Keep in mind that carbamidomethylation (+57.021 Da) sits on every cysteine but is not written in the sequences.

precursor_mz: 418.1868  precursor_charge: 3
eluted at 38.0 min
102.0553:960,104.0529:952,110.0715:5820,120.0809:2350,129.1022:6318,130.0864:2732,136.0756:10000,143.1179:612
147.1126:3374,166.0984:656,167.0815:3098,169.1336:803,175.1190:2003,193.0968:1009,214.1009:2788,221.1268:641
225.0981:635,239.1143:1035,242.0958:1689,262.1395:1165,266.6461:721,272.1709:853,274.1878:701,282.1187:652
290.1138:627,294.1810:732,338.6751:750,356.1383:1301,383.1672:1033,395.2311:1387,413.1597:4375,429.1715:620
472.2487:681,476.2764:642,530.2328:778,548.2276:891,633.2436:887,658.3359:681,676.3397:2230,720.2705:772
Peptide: (-17.03)-QMNGYGSHTFK
Confidence in the match: confident
Modified residues: cyclisation to pyroglutamate on the N-terminus; Molecular formula: C55H77N15O17S; Theoretical neutral mass: 1251.5343 Da; Precursor error: +3.4 ppm; Intensity explained: 59%; Backbone bonds with an ion: 5 of 10; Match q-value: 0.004; Residues whose order the peaks leave open: Q1-Y5, G6-S7
Assigned peaks:
- 136.0756: Imm-Y
- 129.1022: y1-H2O
- 110.0715: Imm-H
- 147.1126: y1
- 130.0864: y1-NH3
- 120.0809: Imm-F
- 676.3397: y6
- 395.2311: y3
- 239.1143: int. HT
- 383.1672: int. GSHT
- 104.0529: Imm-M
- 338.6751: y6++
- 294.1810: y2
- 266.6461: y4++
- 658.3359: y6-H2O
- 282.1187: int. GSH
- 225.0981: int. SH

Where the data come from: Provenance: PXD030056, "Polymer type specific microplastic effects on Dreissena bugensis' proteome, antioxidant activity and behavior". Sample species: Dreissena rostriformis bugensis. Quagga mussels (Dreissena bugensis) were exposed for nine days to microplastic particles of polyamide, polyethylene terephthalate, polystyrene or polylactic acid, or to ground mussel shell as a natural particle control. Behaviour, antioxidant enzyme activity and the digestive gland proteome were compared between exposure groups. Conditions of this sample: material: digestive gland. Proteins were cut into peptides with trypsin. The spectra were recorded on Q Exactive HF-X.